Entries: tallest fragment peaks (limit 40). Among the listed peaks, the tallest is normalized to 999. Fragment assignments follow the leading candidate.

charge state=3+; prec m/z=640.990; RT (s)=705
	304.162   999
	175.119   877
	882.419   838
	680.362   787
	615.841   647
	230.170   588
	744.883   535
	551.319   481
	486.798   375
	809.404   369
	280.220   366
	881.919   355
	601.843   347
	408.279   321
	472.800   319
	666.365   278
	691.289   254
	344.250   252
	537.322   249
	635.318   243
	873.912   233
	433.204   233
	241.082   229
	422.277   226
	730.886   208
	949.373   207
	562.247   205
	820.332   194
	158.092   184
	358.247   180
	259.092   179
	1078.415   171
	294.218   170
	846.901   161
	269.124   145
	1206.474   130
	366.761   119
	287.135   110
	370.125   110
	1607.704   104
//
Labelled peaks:
y1 +R: 175.12
y2 +E: 304.16
y3 +E: 433.20
y4 +E: 562.25
y5 +E: 691.29
y6 +E: 820.33
y7 +E: 949.37
y8 +E: 1078.42
y9 +Q: 1206.47
b1^2 +[TMT6plex]-K[TMT6plex]: 294.22
b2^2 +Q: 358.25
b3^2 +Q: 422.28
b4^2 +E: 486.80
b5^2 +E: 551.32
b6^2 +E: 615.84
b7^2 +E: 680.36
b8^2 +E: 744.88
b9^2 +E: 809.40
y1-NH3: 158.09
y2-NH3: 287.14
prec-NH3^3: 635.32
internal EE-H2O: 241.08
internal EE: 259.09
intact tag: 230.17
Proposed peptides:
- [TMT6plex]-K[TMT6plex]QQEEEEEEER (0.99)
Modifications: a TMT 6/10/11-plex tag on the N-terminus and a TMT 6/10/11-plex tag on K1
Calculated mass: 1919.9478 Da
Explained intensity: 66%
Bonds covered: 10 of 10
Precursor neutral mass: 1919.948 Da
Order taken from the database: none

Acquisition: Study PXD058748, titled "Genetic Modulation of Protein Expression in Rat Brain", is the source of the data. The sample under study is from Rattus norvegicus. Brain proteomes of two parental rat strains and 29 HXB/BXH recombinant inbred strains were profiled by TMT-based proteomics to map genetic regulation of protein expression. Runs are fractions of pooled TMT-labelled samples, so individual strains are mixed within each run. Sample details: material: whole brain. For digestion, trypsin was used. Spectra were recorded on Orbitrap Fusion using HCD fragmentation.